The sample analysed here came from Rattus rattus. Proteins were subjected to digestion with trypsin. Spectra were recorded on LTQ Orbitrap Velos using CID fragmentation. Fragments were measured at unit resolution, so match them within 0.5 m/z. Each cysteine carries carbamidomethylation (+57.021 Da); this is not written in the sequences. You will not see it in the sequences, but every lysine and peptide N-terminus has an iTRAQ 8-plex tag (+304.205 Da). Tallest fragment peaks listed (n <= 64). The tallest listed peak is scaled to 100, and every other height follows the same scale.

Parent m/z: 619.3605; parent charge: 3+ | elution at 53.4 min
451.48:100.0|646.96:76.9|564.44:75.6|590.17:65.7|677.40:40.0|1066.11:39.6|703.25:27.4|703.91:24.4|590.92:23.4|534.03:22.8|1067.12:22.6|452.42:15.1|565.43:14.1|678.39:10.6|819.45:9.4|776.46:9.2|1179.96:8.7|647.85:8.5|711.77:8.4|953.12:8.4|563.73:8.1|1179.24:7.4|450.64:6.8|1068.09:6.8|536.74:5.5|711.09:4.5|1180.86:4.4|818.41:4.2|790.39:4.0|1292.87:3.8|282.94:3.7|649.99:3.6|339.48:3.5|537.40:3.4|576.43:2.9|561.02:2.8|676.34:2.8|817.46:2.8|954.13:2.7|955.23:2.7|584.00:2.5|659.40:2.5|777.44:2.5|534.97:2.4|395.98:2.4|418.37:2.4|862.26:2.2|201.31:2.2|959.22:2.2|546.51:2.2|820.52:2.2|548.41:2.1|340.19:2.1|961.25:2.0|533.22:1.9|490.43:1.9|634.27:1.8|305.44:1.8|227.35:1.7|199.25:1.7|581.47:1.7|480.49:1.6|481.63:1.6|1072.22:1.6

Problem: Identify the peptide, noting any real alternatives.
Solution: MEGESIDLIIK
Confidence: 0.98

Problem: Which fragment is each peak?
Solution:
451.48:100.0 y_1|646.96:76.9 ?|564.44:75.6 y_2|590.17:65.7 b_8^2|677.40:40.0 y_3|1066.11:39.6 ?|703.25:27.4 b_10^2|703.91:24.4 ?|590.92:23.4 ?|534.03:22.8 b_7^2|1067.12:22.6 ?|452.42:15.1 y_1 iso1|565.43:14.1 ?|678.39:10.6 y_3 iso1|819.45:9.4 ?|776.46:9.2 ?|1179.96:8.7 ?|647.85:8.5 ?|711.77:8.4 ?|953.12:8.4 ?|563.73:8.1 ?|1179.24:7.4 ?|450.64:6.8 ?|1068.09:6.8 ?|536.74:5.5 ?|711.09:4.5 y_10^2|1180.86:4.4 ?|818.41:4.2 ?|790.39:4.0 ?|1292.87:3.8 b_9|282.94:3.7 ?|649.99:3.6 ?|339.48:3.5 y_3^2|537.40:3.4 a_2|576.43:2.9 ?|561.02:2.8 ?|676.34:2.8 ?|817.46:2.8 ?|954.13:2.7 ?|955.23:2.7 ?|584.00:2.5 ?|659.40:2.5 ?|777.44:2.5 ?|534.97:2.4 ?|395.98:2.4 y_4^2|418.37:2.4 ?|862.26:2.2 ?|201.31:2.2 ?|959.22:2.2 ?|546.51:2.2 y_2-H2O|820.52:2.2 ?|548.41:2.1 ?|340.19:2.1 ?|961.25:2.0 ?|533.22:1.9 ?|490.43:1.9 ?|634.27:1.8 ?|305.44:1.8 ?|227.35:1.7 ?|199.25:1.7 ?|581.47:1.7 ?|480.49:1.6 ?|481.63:1.6 ?|1072.22:1.6 ?

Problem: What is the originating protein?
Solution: Coiled-coil domain containing 73 (Ccdc73, F1M0U1, Rattus norvegicus), residues 261 to 271 (other genes whose proteins hold it: 1).

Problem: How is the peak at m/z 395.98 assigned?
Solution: m/z 395.98 represents y_4^2, namely the last 4 residues (LIIK), charge 2+.